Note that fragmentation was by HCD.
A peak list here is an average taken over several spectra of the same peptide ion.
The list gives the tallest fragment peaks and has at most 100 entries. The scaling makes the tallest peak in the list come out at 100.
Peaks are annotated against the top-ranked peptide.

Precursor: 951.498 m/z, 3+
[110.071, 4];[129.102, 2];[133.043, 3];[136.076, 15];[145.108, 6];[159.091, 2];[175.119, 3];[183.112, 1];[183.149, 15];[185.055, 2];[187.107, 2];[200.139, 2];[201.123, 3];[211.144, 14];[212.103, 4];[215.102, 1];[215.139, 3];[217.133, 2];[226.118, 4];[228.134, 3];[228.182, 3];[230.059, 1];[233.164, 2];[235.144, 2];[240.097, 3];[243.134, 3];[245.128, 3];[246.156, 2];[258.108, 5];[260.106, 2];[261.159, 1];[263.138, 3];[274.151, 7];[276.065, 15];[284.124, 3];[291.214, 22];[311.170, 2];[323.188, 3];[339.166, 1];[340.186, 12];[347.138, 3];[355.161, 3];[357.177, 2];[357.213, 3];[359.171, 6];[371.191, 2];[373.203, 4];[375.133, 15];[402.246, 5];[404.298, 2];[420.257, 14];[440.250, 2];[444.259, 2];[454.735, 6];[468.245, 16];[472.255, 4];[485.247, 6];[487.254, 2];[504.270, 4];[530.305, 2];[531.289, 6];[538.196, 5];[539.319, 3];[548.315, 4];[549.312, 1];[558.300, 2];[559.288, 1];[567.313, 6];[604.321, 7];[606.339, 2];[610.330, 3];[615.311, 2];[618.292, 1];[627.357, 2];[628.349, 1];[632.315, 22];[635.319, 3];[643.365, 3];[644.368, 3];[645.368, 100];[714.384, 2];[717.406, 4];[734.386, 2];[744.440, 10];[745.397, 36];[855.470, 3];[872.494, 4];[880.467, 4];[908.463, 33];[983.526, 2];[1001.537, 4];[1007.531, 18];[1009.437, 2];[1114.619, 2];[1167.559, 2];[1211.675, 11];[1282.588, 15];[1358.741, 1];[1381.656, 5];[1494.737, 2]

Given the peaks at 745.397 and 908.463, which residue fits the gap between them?
The peaks are 163.066 apart, matching tyrosine (Y) with residue mass 163.063.

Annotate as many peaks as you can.
m/z 645.368: y4
m/z 745.397: b5
m/z 908.463: b6
m/z 291.214: y1
m/z 632.315: b4
m/z 1007.531: b7
m/z 468.245: int. PLEQ
m/z 136.076: imm Y
m/z 183.149: int. PL-CO
m/z 375.133: int. VC(+57.02)D
m/z 1282.588: b9
m/z 276.065: int. C(+57.02)D
m/z 420.257: y2
m/z 211.144: int. PL
m/z 340.186: int. PLE
m/z 1211.675: y9
m/z 744.440: y5
m/z 274.151: b1
m/z 604.321: a4
m/z 359.171: int. PNF
m/z 145.108: tag ion
m/z 567.313: int. PLEQV
m/z 485.247: b3
m/z 531.289: y3-NH3
m/z 1381.656: b10
m/z 538.196: int. YVC(+57.02)D
m/z 402.246: y2-H2O
m/z 258.108: int. EQ
m/z 212.103: int. PN
m/z 1001.537: y7
m/z 548.315: y3
m/z 717.406: a5
m/z 880.467: a6
m/z 226.118: int. PQ
m/z 472.255: int. PNFL
m/z 872.494: y6
m/z 635.319: int. PNFLY
m/z 133.043: imm C(cam)
m/z 355.161: int. PQE
m/z 323.188: y4(2+)
m/z 240.097: int. EQ-H2O
m/z 855.470: y6-NH3
m/z 243.134: int. LE
m/z 263.138: int. YV
m/z 228.134: int. QV
m/z 245.128: int. FP
m/z 215.139: int. LE-CO
m/z 627.357: y4-H2O
m/z 187.107: int. DV-CO
m/z 217.133: int. FP-CO
m/z 606.339: y9(2+)
m/z 235.144: int. YV-CO
m/z 371.191: int. LEQ
m/z 1494.737: b11
m/z 246.156: a1
m/z 260.106: int. VC(+57.02)
m/z 1114.619: y8
m/z 734.386: int. PNFLYV
m/z 233.164: int. FL-CO
m/z 983.526: y7-H2O
m/z 200.139: int. QV-CO
m/z 530.305: y3-H2O
m/z 1167.559: b8
m/z 357.177: int. EQV
m/z 487.254: int. FPLE
m/z 339.166: int. EQV-H2O
m/z 1358.741: y10
m/z 549.312: y3 M+1
m/z 261.159: int. FL
m/z 215.102: int. DV

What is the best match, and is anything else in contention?
(+144.10)-EPNFLYVC(+57.02)DVLFPLEQVPQEK(+144.10)
ID confidence: confident
Other possibilities: none in contention

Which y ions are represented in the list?
y1, y2, y3, y4, y5, y6, y7, y8, y9 and y10.